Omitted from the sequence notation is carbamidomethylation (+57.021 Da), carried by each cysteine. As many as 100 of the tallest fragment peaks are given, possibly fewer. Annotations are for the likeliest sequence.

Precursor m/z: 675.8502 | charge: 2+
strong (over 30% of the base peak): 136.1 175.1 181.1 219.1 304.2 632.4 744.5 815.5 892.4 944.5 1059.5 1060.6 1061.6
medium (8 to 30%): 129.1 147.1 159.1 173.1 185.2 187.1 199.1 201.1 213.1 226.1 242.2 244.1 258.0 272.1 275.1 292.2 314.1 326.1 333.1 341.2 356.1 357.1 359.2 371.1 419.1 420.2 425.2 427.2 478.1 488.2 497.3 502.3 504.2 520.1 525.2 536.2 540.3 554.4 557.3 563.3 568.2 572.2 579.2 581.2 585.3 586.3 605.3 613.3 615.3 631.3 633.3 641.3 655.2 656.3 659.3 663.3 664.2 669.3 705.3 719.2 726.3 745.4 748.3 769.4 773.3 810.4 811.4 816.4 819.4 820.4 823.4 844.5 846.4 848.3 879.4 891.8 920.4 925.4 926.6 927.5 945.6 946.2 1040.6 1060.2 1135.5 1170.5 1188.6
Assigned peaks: y9 (1059.5), y7 (815.5), y6 (744.5), y1 (175.1), y8 (944.5), y6 isotope (745.4), y4 (502.3), y7 isotope (816.4), y5 (631.3), b2-NH3 (275.1), b2 (292.2), y8-NH3 (927.5), y10-NH3 (1170.5), b4 (536.2)
Sequence: YQDEAIETILR (99%)
Mods: none
Chemical formula: C59H95N15O21
Calculated mass: 1349.6827 Da
Precursor error: +2.3 ppm
Explained intensity: 22%
Bonds covered: 7 of 10
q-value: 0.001
Taxon: Trichodesmium erythraeum
Observed mass: 1349.686 Da

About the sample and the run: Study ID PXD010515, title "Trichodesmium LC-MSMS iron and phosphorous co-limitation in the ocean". Species: Trichodesmium erythraeum IMS101. The sample: strain: IMS101. Cleavage enzyme: trypsin. The experiment used Orbitrap Fusion as its mass spectrometer. Low-resolution MS/MS; allow 0.5 m/z on fragment masses.